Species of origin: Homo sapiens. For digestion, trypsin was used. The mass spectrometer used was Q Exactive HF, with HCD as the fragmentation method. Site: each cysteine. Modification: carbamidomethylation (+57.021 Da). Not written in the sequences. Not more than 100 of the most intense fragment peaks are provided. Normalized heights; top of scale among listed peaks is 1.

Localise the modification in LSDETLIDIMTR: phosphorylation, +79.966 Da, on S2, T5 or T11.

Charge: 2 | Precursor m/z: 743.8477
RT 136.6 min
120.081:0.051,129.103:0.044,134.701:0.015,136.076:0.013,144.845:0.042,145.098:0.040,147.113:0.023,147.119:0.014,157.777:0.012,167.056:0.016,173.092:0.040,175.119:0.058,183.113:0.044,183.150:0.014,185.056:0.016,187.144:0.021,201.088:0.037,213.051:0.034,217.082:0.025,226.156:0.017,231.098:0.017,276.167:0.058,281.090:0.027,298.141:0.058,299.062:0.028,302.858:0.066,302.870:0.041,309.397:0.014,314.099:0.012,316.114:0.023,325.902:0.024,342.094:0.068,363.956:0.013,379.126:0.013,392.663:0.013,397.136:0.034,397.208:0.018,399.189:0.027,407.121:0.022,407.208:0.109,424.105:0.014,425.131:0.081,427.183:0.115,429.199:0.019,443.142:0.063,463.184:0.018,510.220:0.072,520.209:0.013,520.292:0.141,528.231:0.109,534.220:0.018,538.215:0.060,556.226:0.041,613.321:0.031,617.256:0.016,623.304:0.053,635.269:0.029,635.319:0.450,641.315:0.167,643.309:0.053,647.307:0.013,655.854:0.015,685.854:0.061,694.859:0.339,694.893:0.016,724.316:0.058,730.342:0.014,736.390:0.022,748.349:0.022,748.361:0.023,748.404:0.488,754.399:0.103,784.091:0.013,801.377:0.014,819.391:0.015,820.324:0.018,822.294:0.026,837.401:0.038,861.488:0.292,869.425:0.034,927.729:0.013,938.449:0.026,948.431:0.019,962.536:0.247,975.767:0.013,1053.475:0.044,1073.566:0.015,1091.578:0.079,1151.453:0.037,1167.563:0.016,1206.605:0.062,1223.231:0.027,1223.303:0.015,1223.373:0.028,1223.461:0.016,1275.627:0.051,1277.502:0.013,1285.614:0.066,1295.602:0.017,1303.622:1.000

S2 is the site: LS[Phospho]DETLIDIMTR. The fragment evidence, y(8) at 962.536, y(9) at 1091.578 and y(10) at 1206.605, agrees with S2 but not with T5. S2 fits y(5) at 635.319, y(6) at 748.404 and y(7) at 861.488; the alternative, T11, fails to.

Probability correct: 0.99
Fragment matches: 175.12 is y(1), 183.11 is b(2)-H3PO4, 231.10 is int. ET, 276.17 is y(2), 281.09 is b(2), 298.14 is b(3)-H3PO4, 407.21 is y(3), 427.18 is b(4)-H3PO4, 520.29 is y(4), 528.23 is b(5)-H3PO4, 635.32 is y(5), 641.32 is b(6)-H3PO4, 694.86 is precursor-H3PO4++, 748.40 is y(6), 754.40 is b(7)-H3PO4, 861.49 is y(7), 869.43 is b(8)-H3PO4, 962.54 is y(8), 1073.57 is y(9)-H2O, 1091.58 is y(9), 1206.61 is y(10), 1275.63 is y(11)-H3PO4